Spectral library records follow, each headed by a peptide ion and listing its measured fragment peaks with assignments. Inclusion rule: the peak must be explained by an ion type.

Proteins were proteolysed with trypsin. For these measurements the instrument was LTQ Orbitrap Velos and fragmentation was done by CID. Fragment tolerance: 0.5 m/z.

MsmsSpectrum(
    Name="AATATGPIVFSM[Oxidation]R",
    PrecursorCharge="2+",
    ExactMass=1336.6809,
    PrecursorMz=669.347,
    peaks=[(297.18, 6, "b4-18"), (398.16, 13, "b5-18"), (409.11, 11, "y3"), (416.24, 8, "b5"), (455.20, 19, "b6-18"), (473.19, 8, "b6"), (512.18, 7, "y9(2+)"), (556.24, 30, "y4"), (589.42, 26, "y11-18(2+)"), (598.32, 22, "y11(2+)"), (655.31, 12, "y5"), (656.43, 6, "y5 M+1"), (660.37, 100, "precursor-18(2+)"), (764.41, 13, "b9-18"), (782.45, 11, "b9"), (865.42, 64, "y7"), (866.44, 14, "y7 M+1"), (911.50, 7, "b10-18"), (922.44, 69, "y8"), (923.47, 18, "y8 M+1"), (929.56, 80, "b10"), (930.53, 13, "b10 M+1"), (1023.52, 33, "y9"), (1024.53, 10, "y9 M+1")]
)
Conf.: 0.99

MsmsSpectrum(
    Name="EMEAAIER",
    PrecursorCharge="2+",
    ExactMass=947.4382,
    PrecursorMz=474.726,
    peaks=[(175.15, 9, "y1"), (243.02, 11, "b2-18"), (304.14, 90, "y2"), (372.11, 20, "b3-18"), (417.24, 96, "y3"), (443.12, 70, "b4-18"), (465.86, 33, "precursor-18(2+)"), (488.30, 74, "y4"), (514.16, 100, "b5-18"), (559.36, 36, "y5"), (627.25, 72, "b6-18"), (688.42, 20, "y6"), (756.32, 8, "b7-18")]
)
Conf.: 0.99